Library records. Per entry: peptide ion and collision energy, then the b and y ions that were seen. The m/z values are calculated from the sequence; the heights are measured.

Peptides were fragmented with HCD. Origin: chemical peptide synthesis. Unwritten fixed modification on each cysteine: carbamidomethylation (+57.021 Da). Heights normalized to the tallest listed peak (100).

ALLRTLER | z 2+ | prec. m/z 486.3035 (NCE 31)
175.119 | 100 [y1]
185.128 | 31 [b2]
298.213 | 2 [b3]
304.162 | 6 [y2]
337.701 | 4 [y5++]
394.243 | 7 [y6++]
417.246 | 13 [y3]
450.785 | 5 [y7++]
454.314 | 10 [b4]
518.293 | 40 [y4]
555.361 | 5 [b5]
668.445 | 17 [b6]
787.478 | 2 [y6]
797.488 | 79 [b7]

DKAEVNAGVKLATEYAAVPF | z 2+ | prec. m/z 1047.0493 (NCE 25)
263.139 | 37 [y2]
362.207 | 4 [y3]
444.209 | 2 [b4]
543.277 | 3 [b5]
657.320 | 1 [b6]
728.357 | 2 [b7]
795.412 | 2 [b15++]
830.931 | 8 [b16++]
866.449 | 51 [b17++]
884.447 | 7 [b9]
915.983 | 100 [b18++]
964.510 | 2 [b19++]
1012.542 | 1 [b10]
1196.663 | 1 [b12]

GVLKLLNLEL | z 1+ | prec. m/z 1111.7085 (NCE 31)
157.097 | 4 [b2]
270.181 | 27 [b3]
398.276 | 16 [b4]
511.360 | 100 [b5]
624.444 | 68 [b6]
738.487 | 29 [b7]
842.535 | 18 [y7]
851.571 | 44 [b8]
955.619 | 6 [y8]
980.614 | 23 [b9]

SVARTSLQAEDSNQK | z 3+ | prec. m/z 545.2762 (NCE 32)
147.113 | 7 [y1]
187.108 | 26 [b2]
258.145 | 11 [b3]
275.171 | 8 [y2]
301.666 | 7 [b6++]
358.208 | 5 [b7++]
389.214 | 10 [y3]
414.246 | 7 [b4]
422.238 | 8 [b8++]
457.756 | 5 [b9++]
460.209 | 2 [y8++]
476.246 | 36 [y4]
515.294 | 2 [b5]
591.273 | 58 [y5]
602.326 | 44 [b6]
715.410 | 98 [b7]
720.316 | 57 [y6]
724.360 | 72 [y13++]
791.353 | 100 [y7]
843.468 | 34 [b8]
914.505 | 13 [b9]
919.412 | 14 [y8]

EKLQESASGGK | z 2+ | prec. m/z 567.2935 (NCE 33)
147.113 | 43 [y1]
204.134 | 14 [y2]
258.145 | 17 [b2]
348.188 | 21 [y4]
371.229 | 18 [b3]
419.225 | 15 [y5]
502.772 | 46 [y10++]
506.257 | 49 [y6]
635.299 | 43 [y7]
763.358 | 57 [y8]
876.442 | 100 [y9]

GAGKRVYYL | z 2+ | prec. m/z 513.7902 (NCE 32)
129.066 | 29 [b2]
132.102 | 49 [y1]
186.087 | 6 [b3]
295.165 | 57 [y2]
366.711 | 28 [b7++]
421.250 | 7 [y6++]
448.243 | 48 [b8++]
449.761 | 37 [y7++]
470.283 | 16 [b5]
485.279 | 19 [y8++]
569.352 | 26 [b6]
713.398 | 25 [y5]
732.415 | 100 [b7]
841.493 | 7 [y6]
895.478 | 41 [b8]
898.515 | 57 [y7]

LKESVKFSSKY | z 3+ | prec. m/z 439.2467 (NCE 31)
182.081 | 72 [y1]
199.108 | 4 [y3++]
242.186 | 29 [b2]
310.176 | 27 [y2]
316.158 | 18 [y5++]
343.216 | 3 [b6++]
371.229 | 18 [b3]
380.205 | 23 [y6++]
397.208 | 21 [y3]
416.750 | 4 [b7++]
429.740 | 6 [y7++]
458.261 | 7 [b4]
473.256 | 20 [y8++]
484.240 | 58 [y4]
503.782 | 4 [b9++]
537.777 | 80 [y9++]
557.329 | 17 [b5]
567.830 | 8 [b10++]
601.824 | 100 [y10++]
631.309 | 60 [y5]
685.424 | 6 [b6]
759.404 | 20 [y6]
858.472 | 5 [y7]
945.504 | 12 [y8]
1074.547 | 5 [y9]

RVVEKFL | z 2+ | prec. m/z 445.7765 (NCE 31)
132.102 | 8 [y1]
256.177 | 3 [b2]
279.170 | 25 [y2]
306.695 | 3 [b5++]
355.245 | 15 [b3]
380.229 | 51 [b6++]
407.265 | 2 [y3]
484.288 | 49 [b4]
612.383 | 100 [b5]
759.451 | 7 [b6]